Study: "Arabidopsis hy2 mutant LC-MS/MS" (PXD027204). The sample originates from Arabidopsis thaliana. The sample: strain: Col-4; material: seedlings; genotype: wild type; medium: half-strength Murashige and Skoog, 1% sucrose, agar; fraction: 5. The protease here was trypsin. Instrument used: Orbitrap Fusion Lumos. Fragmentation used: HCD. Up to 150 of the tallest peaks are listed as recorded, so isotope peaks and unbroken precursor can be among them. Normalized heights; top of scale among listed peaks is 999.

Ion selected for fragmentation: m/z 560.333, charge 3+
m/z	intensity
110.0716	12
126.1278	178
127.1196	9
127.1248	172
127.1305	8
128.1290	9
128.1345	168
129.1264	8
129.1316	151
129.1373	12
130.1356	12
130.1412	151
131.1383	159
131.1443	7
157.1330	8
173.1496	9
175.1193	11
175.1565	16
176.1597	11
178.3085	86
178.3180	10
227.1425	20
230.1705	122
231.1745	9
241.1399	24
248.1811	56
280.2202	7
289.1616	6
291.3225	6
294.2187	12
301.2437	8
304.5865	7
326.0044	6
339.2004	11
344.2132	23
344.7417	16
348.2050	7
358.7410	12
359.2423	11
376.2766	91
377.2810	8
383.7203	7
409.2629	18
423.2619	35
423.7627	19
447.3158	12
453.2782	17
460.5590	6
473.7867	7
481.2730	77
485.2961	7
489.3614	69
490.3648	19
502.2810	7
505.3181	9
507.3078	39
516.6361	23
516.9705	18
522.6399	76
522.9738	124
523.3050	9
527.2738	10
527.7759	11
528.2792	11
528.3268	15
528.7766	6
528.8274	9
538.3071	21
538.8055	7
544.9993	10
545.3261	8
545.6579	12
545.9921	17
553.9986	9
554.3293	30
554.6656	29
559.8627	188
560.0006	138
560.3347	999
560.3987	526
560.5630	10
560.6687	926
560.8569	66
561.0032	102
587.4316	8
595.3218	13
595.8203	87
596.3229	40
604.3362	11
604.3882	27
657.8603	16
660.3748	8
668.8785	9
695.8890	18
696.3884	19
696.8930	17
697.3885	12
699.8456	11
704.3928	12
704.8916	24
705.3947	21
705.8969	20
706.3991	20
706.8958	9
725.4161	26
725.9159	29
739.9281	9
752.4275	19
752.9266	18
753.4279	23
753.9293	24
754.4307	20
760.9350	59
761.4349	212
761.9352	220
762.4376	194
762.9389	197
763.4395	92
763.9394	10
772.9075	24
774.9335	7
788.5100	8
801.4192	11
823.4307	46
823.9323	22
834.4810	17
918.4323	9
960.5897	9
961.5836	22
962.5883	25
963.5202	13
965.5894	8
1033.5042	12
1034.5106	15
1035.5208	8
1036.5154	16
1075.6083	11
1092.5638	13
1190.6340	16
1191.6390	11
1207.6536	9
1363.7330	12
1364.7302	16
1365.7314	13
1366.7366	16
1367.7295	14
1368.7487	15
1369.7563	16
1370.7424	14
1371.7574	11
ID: [+229.1629]-K[+229.1629]EETEDK[+229.1629]I [good]
Mods: a TMT 6/10/11-plex tag on the N-terminus, a TMT 6/10/11-plex tag on K1 and a TMT 6/10/11-plex tag on K7; Elemental formula: C65[13C]12H130N13[15N]3O24; Monoisotopic mass: 1677.9758 Da; Intensity explained: 50%; Cleavages seen: 6 of 7
Ion assignments:
* 489.3614 = y2 +K[+229.1629]I
* 604.3882 = y3 +D
* 834.4810 = y5 +TE
* 963.5202 = y6 +E
* 1092.5638 = y7 +E
* 587.4316 = b1 +[+229.1629]-K[+229.1629]
* 294.2187 = b1^2
* 358.7410 = b2^2 +E
* 423.2619 = b3^2 +E
* 473.7867 = b4^2 +T
* 1075.6083 = b5 +E
* 538.3071 = b5^2
* 1190.6340 = b6 +D
* 595.8203 = b6^2
* 554.3293 = precursor-H2O^3
* 560.3347 = precursor^3
* 230.1705 = tag ion
* 126.1278 = reporter
* 127.1196 = reporter
* 127.1248 = reporter
* 127.1305 = reporter
* 128.1290 = reporter
* 128.1345 = reporter
* 129.1264 = reporter
* 129.1316 = reporter
* 129.1373 = reporter
* 130.1356 = reporter
* 130.1412 = reporter
* 131.1383 = reporter
* 131.1443 = reporter
* 231.1745 = tag ion+i
* 359.2423 = b2^2+i
* 423.7627 = b3^2+i
* 490.3648 = y2+i
* 538.8055 = b5^2+i
* 554.6656 = precursor-H2O^3+i
* 560.6687 = precursor^3+i
* 561.0032 = precursor^3+2i
* 596.3229 = b6^2+i
* 1191.6390 = b6+i